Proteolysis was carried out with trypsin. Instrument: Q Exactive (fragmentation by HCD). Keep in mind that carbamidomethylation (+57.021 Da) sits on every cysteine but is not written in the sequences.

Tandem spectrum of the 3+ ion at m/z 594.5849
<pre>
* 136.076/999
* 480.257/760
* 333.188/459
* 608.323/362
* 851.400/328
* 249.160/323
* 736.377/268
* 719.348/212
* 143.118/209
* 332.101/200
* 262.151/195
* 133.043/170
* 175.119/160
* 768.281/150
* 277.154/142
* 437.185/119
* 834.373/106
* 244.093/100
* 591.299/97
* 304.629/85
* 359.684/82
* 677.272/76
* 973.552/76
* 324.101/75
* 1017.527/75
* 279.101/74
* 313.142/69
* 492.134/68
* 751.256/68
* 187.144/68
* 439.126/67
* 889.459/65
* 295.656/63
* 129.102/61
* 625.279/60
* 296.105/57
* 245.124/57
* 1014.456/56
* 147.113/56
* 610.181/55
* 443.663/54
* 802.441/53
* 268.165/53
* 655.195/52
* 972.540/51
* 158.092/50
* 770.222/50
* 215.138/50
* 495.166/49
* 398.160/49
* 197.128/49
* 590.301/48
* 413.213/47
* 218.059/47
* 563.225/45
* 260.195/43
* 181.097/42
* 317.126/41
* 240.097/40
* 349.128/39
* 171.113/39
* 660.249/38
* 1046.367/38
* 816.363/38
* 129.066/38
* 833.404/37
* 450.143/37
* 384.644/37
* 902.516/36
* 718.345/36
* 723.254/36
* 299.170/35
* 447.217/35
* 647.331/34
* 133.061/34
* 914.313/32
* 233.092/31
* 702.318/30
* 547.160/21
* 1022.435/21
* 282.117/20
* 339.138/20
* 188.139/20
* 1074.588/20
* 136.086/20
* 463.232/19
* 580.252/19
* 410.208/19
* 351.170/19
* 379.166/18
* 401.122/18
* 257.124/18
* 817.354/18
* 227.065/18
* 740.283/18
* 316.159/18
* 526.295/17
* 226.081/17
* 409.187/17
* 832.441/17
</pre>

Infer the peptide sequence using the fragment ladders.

A precursor at m/z 594.5849 with charge 3+ means a neutral mass of 1780.733 Da.

y series (read from the C-terminus; start 19.018, water plus a proton):
y1 175.119: +156.101 = R
y2 262.151: +87.032 = S
y3 333.188: +71.037 = A
y4 480.257: +147.069 = F
y6 736.377: +256.120 = a gap consistent with Q + Q
y7 851.400: +115.023 = D
y8 1014.456: +163.056 = Y
From: last y ion; to: whole peptide (MH+); difference: 767.28 = an unread stretch

Reading the b ions from the N-terminus, with a proton (1.007) as the start:
b2 277.154: +276.147 = a gap consistent with L/I + Y
b3 437.185: +160.031 = C(+57.02)
b 768.281: +331.096 = an unread stretch
b 1046.367: +278.086 = a gap consistent with D + Y, or M + M(+15.99)

From these steps alone: [gap 276.147]C[gap 331.096]YD[gap 256.120]FASR.

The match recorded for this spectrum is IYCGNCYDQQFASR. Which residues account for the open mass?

- IY: calculated 276.147, observed 276.147
- GNC(+57.02): calculated 331.095, observed 331.096
- QQ: calculated 256.117, observed 256.120
The peptide's calculated mass is 1780.730 Da.

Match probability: 0.99
Identified fragments:
175.119,y1 +R
262.151,y2 +S
333.188,y3 +A
480.257,y4 +F
736.377,y6 +QQ
851.400,y7 +D
1014.456,y8 +Y
277.154,b2 +IY
437.185,b3 +C
768.281,b6 +GNC
1046.367,b8 +YD
158.092,y1-17
245.124,y2-17
316.159,y3-17
463.232,y4-17
590.301,y5-18
295.656,y5-18^2
719.348,y6-17
359.684,y6-18^2
834.373,y7-17
751.256,b6-17
914.313,b7-17
249.160,a2
409.187,a3
740.283,a6
218.059,CG internal
244.093,DQ internal
257.124,QQ internal
296.105,YC-28 internal
324.101,YC internal
332.101,CGN internal
439.126,CYD internal
492.134,CGNC internal
495.166,YCGN internal
133.043,imm C(cam)
136.076,imm Y